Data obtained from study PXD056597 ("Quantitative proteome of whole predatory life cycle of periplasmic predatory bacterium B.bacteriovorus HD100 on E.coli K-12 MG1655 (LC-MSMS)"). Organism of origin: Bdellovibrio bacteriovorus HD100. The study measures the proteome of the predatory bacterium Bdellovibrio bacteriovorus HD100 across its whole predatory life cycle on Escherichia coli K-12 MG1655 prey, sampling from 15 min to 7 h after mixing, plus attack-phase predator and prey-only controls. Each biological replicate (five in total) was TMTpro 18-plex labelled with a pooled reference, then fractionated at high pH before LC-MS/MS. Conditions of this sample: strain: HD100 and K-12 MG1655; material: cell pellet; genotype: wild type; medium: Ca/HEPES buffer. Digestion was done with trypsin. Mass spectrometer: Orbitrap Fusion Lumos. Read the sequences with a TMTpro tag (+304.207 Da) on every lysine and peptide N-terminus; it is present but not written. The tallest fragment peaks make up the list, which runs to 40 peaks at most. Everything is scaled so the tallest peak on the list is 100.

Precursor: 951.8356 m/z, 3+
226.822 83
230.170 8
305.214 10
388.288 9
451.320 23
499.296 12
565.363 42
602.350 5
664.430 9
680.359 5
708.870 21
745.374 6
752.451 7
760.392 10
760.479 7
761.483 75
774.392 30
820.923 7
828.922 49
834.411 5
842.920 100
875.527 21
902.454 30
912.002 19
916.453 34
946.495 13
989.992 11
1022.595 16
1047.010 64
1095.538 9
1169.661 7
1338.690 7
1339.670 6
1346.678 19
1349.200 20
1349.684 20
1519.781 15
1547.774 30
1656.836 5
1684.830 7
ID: GHPRPEYFAGMHFFNPVNK (near certain)
PTMs: only the fixed ones | Theoretical neutral mass: 2852.4830 Da | Precursor mass error: +0.7 ppm | Intensity explained: 64% | Cleavages seen: 12 of 18 | Protein: enoyl-CoA hydratase (Bd1836, Q6MM12) | Location: 444-462 | Organism: Bdellovibrio bacteriovorus | Residues the ladder does not order: G1-H2, P3-R4, P5-A9
Annotation: {"451.320": "y1", "565.363": "y2", "664.430": "y3", "761.483": "y4", "875.527": "y5", "1022.595": "y6", "1169.661": "y7", "499.296": "b2", "752.451": "b4", "680.359": "b9++", "708.870": "b10++", "1547.774": "b11", "774.392": "b11++", "1684.830": "b12", "842.920": "b12++", "916.453": "b13++", "989.992": "b14++", "1047.010": "b15++", "1095.538": "b16++", "834.411": "b12-NH3++", "1519.781": "a11", "1656.836": "a12", "305.214": "tag ion"}